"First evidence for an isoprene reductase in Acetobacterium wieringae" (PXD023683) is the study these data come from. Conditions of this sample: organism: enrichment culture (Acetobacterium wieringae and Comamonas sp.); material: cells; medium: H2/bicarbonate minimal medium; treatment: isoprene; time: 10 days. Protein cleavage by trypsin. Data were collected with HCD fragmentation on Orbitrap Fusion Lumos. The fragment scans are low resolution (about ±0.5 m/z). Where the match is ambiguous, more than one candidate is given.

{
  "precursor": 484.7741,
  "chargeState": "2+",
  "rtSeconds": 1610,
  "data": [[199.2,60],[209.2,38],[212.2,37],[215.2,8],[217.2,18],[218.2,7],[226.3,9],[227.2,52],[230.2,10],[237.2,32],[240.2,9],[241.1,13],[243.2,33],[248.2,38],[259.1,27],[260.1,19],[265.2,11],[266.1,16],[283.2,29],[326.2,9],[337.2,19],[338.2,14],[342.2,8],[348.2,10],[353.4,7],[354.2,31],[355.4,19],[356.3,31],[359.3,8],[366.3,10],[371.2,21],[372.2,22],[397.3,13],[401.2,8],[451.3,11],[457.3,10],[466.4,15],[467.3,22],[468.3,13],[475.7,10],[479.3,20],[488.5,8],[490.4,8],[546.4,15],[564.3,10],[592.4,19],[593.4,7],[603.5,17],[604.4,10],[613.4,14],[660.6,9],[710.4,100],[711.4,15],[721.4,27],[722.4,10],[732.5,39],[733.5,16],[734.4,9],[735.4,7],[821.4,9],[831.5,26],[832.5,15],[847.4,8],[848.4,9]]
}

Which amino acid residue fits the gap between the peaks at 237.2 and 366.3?
For a gap of 129.1, the match is glutamate (E), with residue mass 129.0.

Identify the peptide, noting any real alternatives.
#1 HVELLETK [almost certain, 99%]

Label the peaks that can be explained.
209.2 a2, 230.2 y2-H2O, 237.2 b2, 248.2 y2, 348.2 b3-H2O, 359.3 y3-H2O, 366.3 b3, 479.3 b4, 490.4 y4, 592.4 b5, 593.4 b5 13C, 603.5 y5, 721.4 b6, 722.4 b6 13C, 732.5 y6, 733.5 y6 13C, 831.5 y7, 832.5 y7 13C

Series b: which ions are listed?
b2, b3, b4, b5 and b6.